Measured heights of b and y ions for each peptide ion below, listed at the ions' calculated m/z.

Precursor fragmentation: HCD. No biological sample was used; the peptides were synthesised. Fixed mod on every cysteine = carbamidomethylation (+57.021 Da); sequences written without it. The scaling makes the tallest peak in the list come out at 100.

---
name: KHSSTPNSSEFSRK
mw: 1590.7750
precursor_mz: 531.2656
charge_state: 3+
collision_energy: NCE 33
mz: [147.113,266.161,376.688,377.198,390.246,420.714,526.262,537.314,541.273,663.818,666.357,732.347,752.369,753.389,840.421,954.464,1051.517]
intensity: [100,17,26,26,26,30,74,100,35,52,96,70,17,78,65,17,30]
ann: ["y1","b2","b7++","y6++","y3","y7++","y9++","y4","b5","y12++","y5","y13++","b7","y6","y7","y8","y9"]

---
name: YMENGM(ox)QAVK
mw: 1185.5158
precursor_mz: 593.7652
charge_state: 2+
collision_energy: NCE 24
mz: [147.113,246.181,295.111,317.218,424.154,445.277,446.713,512.234,538.197,592.312,649.334,763.377,892.419,941.349,1023.460,1040.418]
intensity: [16,6,42,4,13,4,7,19,4,4,15,35,100,2,14,6]
ann: ["y1","y2","b2","y3","b3","y4","y8++","y9++","b4","y5","y6","y7","y8","b8","y9","b9"]

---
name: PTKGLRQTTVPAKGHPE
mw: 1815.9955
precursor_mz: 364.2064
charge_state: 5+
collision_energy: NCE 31
mz: [148.060,199.108,245.113,245.798,284.148,294.843,319.666,327.203,328.526,368.193,382.172,384.224,391.238,417.727,439.194,441.761,492.285,497.308,541.819,567.289,590.346,638.326,735.378,983.563]
intensity: [4,12,100,1,1,2,2,6,4,48,4,5,4,4,13,11,41,1,8,15,1,14,8,1]
ann: ["y1","b2","y2","y7+++","y5++","b8+++","y6++","b3","b9+++","y7++","y3","b4","b7++","y8++","y4","b8++","b9++","b5","b10++","y5","b11++","y6","y7","b9"]

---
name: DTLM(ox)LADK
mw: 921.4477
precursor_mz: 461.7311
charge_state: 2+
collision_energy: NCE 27
mz: [147.113,217.082,262.140,297.152,330.166,333.177,353.694,404.218,446.261,477.201,590.285,593.296,661.323,706.380,807.428]
intensity: [15,45,25,2,8,27,35,10,50,10,3,96,1,100,2]
ann: ["y1","b2","y2","y5++","b3","y3","y6++","y7++","y4","b4","b5","y5","b6","y6","y7"]

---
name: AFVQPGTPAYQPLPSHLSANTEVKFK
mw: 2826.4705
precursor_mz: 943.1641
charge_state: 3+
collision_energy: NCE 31
mz: [147.113,219.113,294.181,318.181,422.276,446.240,521.345,701.362,729.391,785.933,834.459,865.478,898.489,936.515,980.020,1023.547,1064.065,1136.631,1143.100,1191.626,1273.690,1457.775,1667.911]
intensity: [6,100,12,38,18,7,12,4,13,3,13,6,3,7,6,19,40,10,4,53,6,35,29]
ann: ["y1","b2","y2","b3","y3","b4","y4","b7","y13++","y14++","y15++","y7","y16++","y8","y17++","y9","y19++","y10","y21++","y22++","y11","y13","y15"]

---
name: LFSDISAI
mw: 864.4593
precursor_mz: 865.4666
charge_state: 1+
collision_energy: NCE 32
mz: [132.102,203.139,261.160,290.171,348.192,463.219,576.303,663.335,734.372]
intensity: [4,9,71,9,22,100,12,7,6]
ann: ["y1","y2","b2","y3","b3","b4","b5","b6","b7"]

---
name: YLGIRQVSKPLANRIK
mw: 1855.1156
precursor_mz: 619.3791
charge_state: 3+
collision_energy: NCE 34
mz: [147.113,260.197,277.155,301.193,334.176,357.735,366.214,406.261,416.298,470.309,530.341,571.838,601.378,603.361,705.439,714.462,731.420,761.981,790.491,798.970,811.515,830.488,847.033,917.520,939.610,1026.642,1045.615]
intensity: [6,3,11,1,6,2,2,60,2,4,9,6,47,6,3,33,7,2,37,2,100,11,12,17,3,3,38]
ann: ["y1","y2","b2","y5++","b3","y6++","b6++","y7++","y3","y8++","y4","b10++","y5","b5","y12++","y6","b6","y13++","y14++","b14++","y7","b7","y15++","b8","y8","y9","b9"]

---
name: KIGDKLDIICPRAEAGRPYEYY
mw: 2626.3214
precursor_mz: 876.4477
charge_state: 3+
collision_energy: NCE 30
mz: [242.186,414.235,542.330,736.352,770.441,816.367,872.909,929.451,986.965,1043.507,1107.554,1165.068,1193.578,1250.120]
intensity: [7,36,14,7,14,14,29,71,71,64,57,7,100,29]
ann: ["b2","b4","b5","y12++","b7","y13++","y14++","y15++","y16++","y17++","y18++","y19++","y20++","y21++"]

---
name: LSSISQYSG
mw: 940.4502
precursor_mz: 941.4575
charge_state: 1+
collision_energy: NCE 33
mz: [163.071,201.123,288.155,326.135,401.239,454.193,488.271,541.225,616.330,779.393]
intensity: [40,97,100,74,26,17,26,14,26,23]
ann: ["y2","b2","b3","y3","b4","y4","b5","y5","b6","b7"]

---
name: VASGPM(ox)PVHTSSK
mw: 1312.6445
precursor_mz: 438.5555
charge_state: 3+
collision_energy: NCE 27
mz: [147.113,171.113,234.145,258.145,315.166,321.177,378.206,412.219,422.225,451.724,500.250,528.761,559.283,572.277,607.795,658.352,755.405,902.440,999.493,1056.514]
intensity: [5,47,7,3,2,8,7,1,13,5,71,37,19,57,18,5,100,8,2,1]
ann: ["y1","b2","y2","b3","b4","y3","y7++","b5","y4","y8++","y9++","y10++","y5","y11++","y12++","y6","y7","y8","y9","y10"]

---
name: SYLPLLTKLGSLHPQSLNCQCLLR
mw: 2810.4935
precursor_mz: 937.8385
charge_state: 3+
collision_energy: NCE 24
mz: [175.119,251.103,364.187,574.324,687.408,694.842,712.419,763.372,788.455,863.430,891.941,948.483,963.450,1012.530,1063.054,1119.596,1163.566,1176.138,1224.664,1388.677,1423.831,1520.884]
intensity: [10,63,20,12,12,73,15,7,10,12,17,17,7,29,41,24,10,10,100,20,12,5]
ann: ["y1","b2","b3","b5","b6","y11++","b13++","y12++","b7","y14++","y15++","y16++","y7","y17++","y18++","y19++","y9","y20++","y21++","y11","b13","b14"]

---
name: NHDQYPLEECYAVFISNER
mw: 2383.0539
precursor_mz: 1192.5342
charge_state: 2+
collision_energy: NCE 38
mz: [175.119,252.109,304.162,367.136,418.204,495.195,505.237,618.321,658.258,755.311,765.389,864.457,935.495,1098.558,1258.589,1387.631,1516.674,1629.758,1726.811]
intensity: [20,100,4,71,3,48,23,13,30,2,29,13,13,8,18,26,11,4,38]
ann: ["y1","b2","y2","b3","y3","b4","y4","y5","b5","b6","y6","y7","y8","y9","y10","y11","y12","y13","y14"]

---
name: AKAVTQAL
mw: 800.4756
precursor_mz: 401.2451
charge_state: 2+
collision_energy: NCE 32
mz: [132.102,200.139,203.139,236.150,271.176,300.179,331.198,335.698,370.245,432.245,471.293,599.351,670.388,730.446]
intensity: [100,55,37,3,30,9,2,2,19,2,13,24,10,5]
ann: ["y1","b2","y2","b5++","b3","b6++","y3","b7++","b4","y4","b5","b6","b7","y7"]

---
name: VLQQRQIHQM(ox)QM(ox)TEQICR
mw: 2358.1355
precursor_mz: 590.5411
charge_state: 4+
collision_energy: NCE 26
mz: [175.119,213.160,224.620,288.650,335.150,448.234,469.582,502.293,518.594,552.277,576.292,595.291,639.840,703.870,705.335,716.335,754.030,777.387,806.383,827.911,866.521,892.433,956.462]
intensity: [7,5,2,2,17,38,10,1,21,15,100,6,10,40,33,10,5,30,21,16,2,11,10]
ann: ["y1","b2","y3++","y4++","y2","y3","b11+++","b8++","b12+++","b13+++","y4","b14+++","b10++","b11++","y5","y16+++","y17+++","b12++","y6","b13++","b7","b14++","b15++"]